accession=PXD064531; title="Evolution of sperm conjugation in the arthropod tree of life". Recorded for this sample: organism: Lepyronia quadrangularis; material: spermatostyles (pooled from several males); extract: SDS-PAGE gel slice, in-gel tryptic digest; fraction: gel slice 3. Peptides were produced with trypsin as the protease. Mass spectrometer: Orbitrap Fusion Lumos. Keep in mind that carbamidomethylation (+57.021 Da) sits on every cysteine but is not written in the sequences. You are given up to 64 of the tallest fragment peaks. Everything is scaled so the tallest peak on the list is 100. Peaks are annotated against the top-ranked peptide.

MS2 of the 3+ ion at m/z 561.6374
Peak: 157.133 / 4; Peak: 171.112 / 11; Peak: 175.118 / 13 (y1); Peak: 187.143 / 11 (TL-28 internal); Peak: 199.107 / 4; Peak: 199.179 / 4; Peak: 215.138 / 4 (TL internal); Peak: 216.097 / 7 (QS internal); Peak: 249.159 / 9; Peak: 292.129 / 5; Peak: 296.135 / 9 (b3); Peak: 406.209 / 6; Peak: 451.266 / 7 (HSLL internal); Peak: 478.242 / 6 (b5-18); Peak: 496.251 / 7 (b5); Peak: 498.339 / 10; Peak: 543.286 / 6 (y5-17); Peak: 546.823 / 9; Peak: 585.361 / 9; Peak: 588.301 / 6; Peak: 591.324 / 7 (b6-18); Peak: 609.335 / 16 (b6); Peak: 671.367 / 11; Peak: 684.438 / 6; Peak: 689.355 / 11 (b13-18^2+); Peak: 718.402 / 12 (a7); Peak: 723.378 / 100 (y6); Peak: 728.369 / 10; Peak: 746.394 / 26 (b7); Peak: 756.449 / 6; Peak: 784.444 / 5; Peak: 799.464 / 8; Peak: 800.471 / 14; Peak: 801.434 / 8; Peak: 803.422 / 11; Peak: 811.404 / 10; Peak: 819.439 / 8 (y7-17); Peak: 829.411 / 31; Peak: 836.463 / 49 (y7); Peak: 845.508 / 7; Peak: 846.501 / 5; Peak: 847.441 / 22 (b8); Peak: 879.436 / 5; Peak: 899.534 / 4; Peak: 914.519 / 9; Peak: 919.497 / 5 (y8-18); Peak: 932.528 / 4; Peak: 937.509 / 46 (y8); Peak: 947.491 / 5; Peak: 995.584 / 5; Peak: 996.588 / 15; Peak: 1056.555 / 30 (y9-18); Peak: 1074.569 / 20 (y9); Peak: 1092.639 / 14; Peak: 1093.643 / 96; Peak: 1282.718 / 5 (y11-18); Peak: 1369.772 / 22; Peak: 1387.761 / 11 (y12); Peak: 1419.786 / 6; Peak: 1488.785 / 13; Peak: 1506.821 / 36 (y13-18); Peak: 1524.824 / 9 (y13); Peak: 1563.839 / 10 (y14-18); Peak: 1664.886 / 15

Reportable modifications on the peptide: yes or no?
Nope.

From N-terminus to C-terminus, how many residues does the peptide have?
A total of 15 residues.

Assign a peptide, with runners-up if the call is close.
TGHSLLHTLYGQSLR
Probability: 99%

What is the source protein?
FAD-dependent oxidoreductase 2 FAD-binding domain-containing protein (g.39757, A0A1B6GX47, Cuerna arida), residues 9 to 23; number of other genes with the same peptide: 2.